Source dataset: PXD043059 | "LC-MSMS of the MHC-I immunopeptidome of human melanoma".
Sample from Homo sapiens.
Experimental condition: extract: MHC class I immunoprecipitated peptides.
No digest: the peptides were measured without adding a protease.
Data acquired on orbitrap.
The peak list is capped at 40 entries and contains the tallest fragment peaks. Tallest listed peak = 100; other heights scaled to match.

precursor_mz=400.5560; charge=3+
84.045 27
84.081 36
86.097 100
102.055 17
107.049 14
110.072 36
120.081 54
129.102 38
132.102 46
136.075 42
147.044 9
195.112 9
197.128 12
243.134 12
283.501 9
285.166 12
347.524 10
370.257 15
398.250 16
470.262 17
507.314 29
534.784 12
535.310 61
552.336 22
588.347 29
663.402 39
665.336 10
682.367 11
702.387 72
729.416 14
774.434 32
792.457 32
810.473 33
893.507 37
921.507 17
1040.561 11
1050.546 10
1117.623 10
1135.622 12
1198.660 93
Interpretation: RQIHKFEEL - 0.99
Formula: C54H86N16O15; Precursor error: +0.3 ppm; Cleavages seen: 7 of 8; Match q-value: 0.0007; Protein match: Eukaryotic translation initiation factor 3 subunit L (EIF3L, Q9Y262); Residues: 545-553; Protein's organism: Homo sapiens; Observed mass: 1198.646 Da; Residues whose order the peaks leave open: R1-Q2
Matched peaks: [(86.097, "imm(L/I)"), (535.310, "b4"), (120.081, "imm(F)"), (132.102, "y1"), (663.402, "b5"), (110.072, "imm(H)"), (84.081, "imm(K-NH3)"), (810.473, "b6"), (792.457, "b6-H2O"), (507.314, "a4"), (84.045, "imm(E-H2O)"), (102.055, "imm(E)"), (470.262, "b7^2"), (921.507, "b7-H2O"), (398.250, "b3"), (370.257, "a3"), (285.166, "b2"), (534.784, "b8^2"), (243.134, "y2-H2O"), (1050.546, "b8-H2O")]